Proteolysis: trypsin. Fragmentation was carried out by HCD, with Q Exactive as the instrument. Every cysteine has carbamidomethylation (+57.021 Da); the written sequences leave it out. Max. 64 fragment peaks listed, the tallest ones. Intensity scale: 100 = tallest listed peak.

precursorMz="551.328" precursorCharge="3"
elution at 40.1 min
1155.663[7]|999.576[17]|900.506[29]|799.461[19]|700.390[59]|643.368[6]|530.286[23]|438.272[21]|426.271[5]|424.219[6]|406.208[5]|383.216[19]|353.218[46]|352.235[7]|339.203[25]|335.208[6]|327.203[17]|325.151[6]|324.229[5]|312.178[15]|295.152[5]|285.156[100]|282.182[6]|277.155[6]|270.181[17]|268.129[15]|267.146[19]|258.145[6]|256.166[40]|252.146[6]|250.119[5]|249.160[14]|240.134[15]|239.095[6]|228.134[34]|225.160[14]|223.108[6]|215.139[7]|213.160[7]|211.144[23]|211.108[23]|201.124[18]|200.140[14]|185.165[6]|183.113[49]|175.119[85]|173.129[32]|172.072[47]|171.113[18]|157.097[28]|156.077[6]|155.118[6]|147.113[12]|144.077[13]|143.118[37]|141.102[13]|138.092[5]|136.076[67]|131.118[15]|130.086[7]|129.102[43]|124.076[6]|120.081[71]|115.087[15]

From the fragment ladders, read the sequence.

Precursor (3+) at m/z 551.328: neutral mass 1650.962 Da.

y ions: C-terminus first, starting mass water plus a proton (19.018):
y1 175.119: +156.101 = R
y2 312.178: +137.059 = H
y3 383.216: +71.038 = A
y4 530.286: +147.070 = F
y5 643.368: +113.082 = L/I
y6 700.390: +57.022 = G
y7 799.461: +99.071 = V
y8 900.506: +101.045 = T
y9 999.576: +99.070 = V
y? 1155.663: +156.087 = possibly R, or G + V (order not shown)
Subtracting the last y ion from MH+: 496.31 = an unassigned stretch

Reading the b ions from the N-terminus, with a proton (1.007) as the start:
b2 228.134: +227.127 = possibly A + R, or L/I + N, or Q + V (order not shown)
b3 285.156: +57.022 = G

The complement of y 1155.663 lies 212.16 from b 285.156: possibly L/I + V (order not shown)

From these steps alone: (227.127 Da)G(212.16 Da)(156.087 Da)VTVGLFAHR. Each L may be isoleucine.

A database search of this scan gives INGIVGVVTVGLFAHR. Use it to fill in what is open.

227.127: IN, 227.127 by calculation
212.16: IV, 212.152 by calculation
156.087: GV, 156.090 by calculation
Total: 1650.957 Da calculated, 1650.962 Da from the precursor.

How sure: confident, 99%
Fragment annotation: 175.12 [y1], 312.18 [y2], 383.22 [y3], 530.29 [y4], 643.37 [y5], 700.39 [y6], 799.46 [y7], 900.51 [y8], 999.58 [y9], 1155.66 [y11], 228.13 [b2], 285.16 [b3], 295.15 [y2-NH3], 211.11 [b2-NH3], 267.15 [b3-H2O], 268.13 [b3-NH3], 200.14 [a2], 129.10 [internal-VG-CO], 143.12 [internal-GI-CO], 144.08 [internal-NG-CO], 157.10 [internal-VG], 171.11 [internal-GI], 172.07 [internal-NG], 173.13 [internal-VT-CO], 183.11 [internal-VT-H2O], 185.17 [internal-IV-CO], 201.12 [internal-VT], 213.16 [internal-IV], 240.13 [internal-TVG-H2O], 256.17 [internal-VGV], 258.15 [internal-TVG], 270.18 [internal-GIV], 327.20 [internal-GIVG], 120.08 [Imm-F]